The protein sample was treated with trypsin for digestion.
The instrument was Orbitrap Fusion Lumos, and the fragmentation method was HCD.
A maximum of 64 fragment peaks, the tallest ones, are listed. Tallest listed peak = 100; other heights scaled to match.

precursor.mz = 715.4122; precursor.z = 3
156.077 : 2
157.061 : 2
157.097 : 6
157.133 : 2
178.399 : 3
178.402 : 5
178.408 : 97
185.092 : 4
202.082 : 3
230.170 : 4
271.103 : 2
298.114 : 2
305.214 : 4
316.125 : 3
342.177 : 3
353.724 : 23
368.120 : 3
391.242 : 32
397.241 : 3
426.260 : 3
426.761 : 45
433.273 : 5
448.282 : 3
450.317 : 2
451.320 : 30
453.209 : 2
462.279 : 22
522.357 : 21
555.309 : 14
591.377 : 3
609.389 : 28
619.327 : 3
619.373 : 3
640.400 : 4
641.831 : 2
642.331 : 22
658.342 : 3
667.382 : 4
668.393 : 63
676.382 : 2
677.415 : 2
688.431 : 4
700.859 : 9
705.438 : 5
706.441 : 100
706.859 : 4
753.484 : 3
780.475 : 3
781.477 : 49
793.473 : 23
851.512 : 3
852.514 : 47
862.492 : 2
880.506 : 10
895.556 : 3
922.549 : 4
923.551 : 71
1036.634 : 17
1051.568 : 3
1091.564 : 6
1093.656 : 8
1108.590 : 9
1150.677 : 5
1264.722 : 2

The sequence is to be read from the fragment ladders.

The precursor m/z of 715.4122 at charge 3+ translates to a neutral mass of 2143.215 Da.

y-ion ladder, read starting at the C-terminus, from H2O plus a proton (19.018):
y1 451.320: +432.302 = K(+304.21)
y2 522.357: +71.037 = A
y3 609.389: +87.032 = S
y4 706.441: +97.052 = P
y5 793.473: +87.032 = S
y6 880.506: +87.033 = S
y8 1051.568: +171.062 = perhaps G + N (order unknown)
y9 1108.590: +57.022 = G
Gap between the last y ion and the whole peptide (MH+): 1035.63 = residues left unassigned

b-ion ladder, read starting at the N-terminus, from a single proton (1.007):
b2 555.309: +554.302 = perhaps S + Y, after taking off the terminal +304.21 (order unknown)
b3 668.393: +113.084 = L/I
b4 781.477: +113.084 = L/I
b5 852.514: +71.037 = A
b6 923.551: +71.037 = A
b7 1036.634: +113.083 = L/I
b8 1093.656: +57.022 = G
b9 1150.677: +57.021 = G
b10 1264.722: +114.045 = N

From these steps alone: [554.302 Da]LLAALGGNSSPSAK[TMTpro]. Leu and Ile weigh the same, so both are written L.

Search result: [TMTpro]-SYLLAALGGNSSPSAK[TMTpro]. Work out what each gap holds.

[TMTpro]-SY weighs 554.303, for the gap of 554.302.
Total: 2143.213 Da calculated, 2143.215 Da from the precursor.

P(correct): 99%
Explained peaks:
157.097,internal-SP-CO
185.092,internal-SP
202.082,internal-NS
305.214,whole tag
316.125,internal-GGNS
342.177,internal-LGGN
353.724,y(4)²⁺
397.241,y(5)²⁺
451.320,y(1)
522.357,y(2)
555.309,b(2)
591.377,y(3)-H2O
609.389,y(3)
640.400,a(3)
668.393,b(3)
688.431,y(4)-H2O
706.441,y(4)
753.484,a(4)
781.477,b(4)
793.473,y(5)
852.514,b(5)
862.492,y(6)-H2O
880.506,y(6)
895.556,a(6)
923.551,b(6)
1036.634,b(7)
1051.568,y(8)
1091.564,y(9)-NH3
1093.656,b(8)
1108.590,y(9)
1150.677,b(9)
1264.722,b(10)